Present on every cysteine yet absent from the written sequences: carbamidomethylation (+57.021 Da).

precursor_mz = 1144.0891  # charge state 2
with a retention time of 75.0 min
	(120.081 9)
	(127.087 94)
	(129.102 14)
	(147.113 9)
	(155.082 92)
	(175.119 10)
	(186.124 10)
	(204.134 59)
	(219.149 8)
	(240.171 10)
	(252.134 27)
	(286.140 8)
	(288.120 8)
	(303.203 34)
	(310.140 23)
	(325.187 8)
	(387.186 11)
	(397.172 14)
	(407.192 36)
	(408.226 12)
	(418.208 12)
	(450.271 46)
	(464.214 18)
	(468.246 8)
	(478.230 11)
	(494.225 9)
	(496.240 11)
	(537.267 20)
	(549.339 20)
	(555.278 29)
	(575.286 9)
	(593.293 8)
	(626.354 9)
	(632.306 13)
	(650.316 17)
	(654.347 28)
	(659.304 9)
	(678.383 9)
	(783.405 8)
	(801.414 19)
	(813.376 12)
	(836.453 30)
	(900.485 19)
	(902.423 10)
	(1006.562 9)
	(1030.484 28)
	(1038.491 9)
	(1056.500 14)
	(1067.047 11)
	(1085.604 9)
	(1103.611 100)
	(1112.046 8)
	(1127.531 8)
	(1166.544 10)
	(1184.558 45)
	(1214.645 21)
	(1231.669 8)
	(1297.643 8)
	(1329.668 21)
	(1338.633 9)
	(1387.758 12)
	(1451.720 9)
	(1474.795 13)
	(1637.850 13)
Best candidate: GPPPDSVYSGVQPGIGTEVFVGK, 98%
Mods: none
Formula: C104H159N25O33
Monoisotopic mass: 2286.1532 Da
Error: +4.6 ppm
Explained intensity: 78%
From protein: Heterogeneous nuclear ribonucleoprotein R (HNRNPR, O43390)
Organism: Homo sapiens
Neutral mass: 2286.164 Da
Stretches of unproven order: G1-P2, P4-D5, S6-V7, G10-V11, G16-T17
Assignments: 120.081 = imm(F); 127.087 = a2; 129.102 = y1-H2O; 147.113 = y1; 155.082 = b2; 186.124 = y2-H2O; 204.134 = y2; 252.134 = b3; 288.120 = internal GTE; 303.203 = y3; 310.140 = internal PPD; 325.187 = internal VQP; 387.186 = internal GTEV; 397.172 = internal PPDS; 407.192 = internal PPPD; 450.271 = y4; 464.214 = b5; 494.225 = internal PPPDS; 496.240 = internal PPDSV; 549.339 = y5; 555.278 = internal PGIGTE; 593.293 = internal PPPDSV; 632.306 = b7-H2O; 650.316 = b7; 659.304 = internal PPDSVY; 678.383 = y6; 813.376 = b8; 836.453 = y8; 1006.562 = y10; 1038.491 = b11-H2O; 1056.500 = b11; 1067.047 = y21^2+; 1085.604 = y11-H2O; 1103.611 = y11; 1166.544 = b12-H2O; 1184.558 = b12; 1214.645 = y12-NH3; 1231.669 = y12; 1338.633 = b14; 1387.758 = y14; 1451.720 = b15; 1474.795 = y15; 1637.850 = y16

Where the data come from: Taxon: Homo sapiens. The sample: clinical group: histologically normal; time: fetal; material: placenta; extract: basic reversed-phase peptide fractionation; method: basic reversed-phase fractionation, LTQ Orbitrap Elite; fraction: 23. For these spectra the fragmentation method was HCD.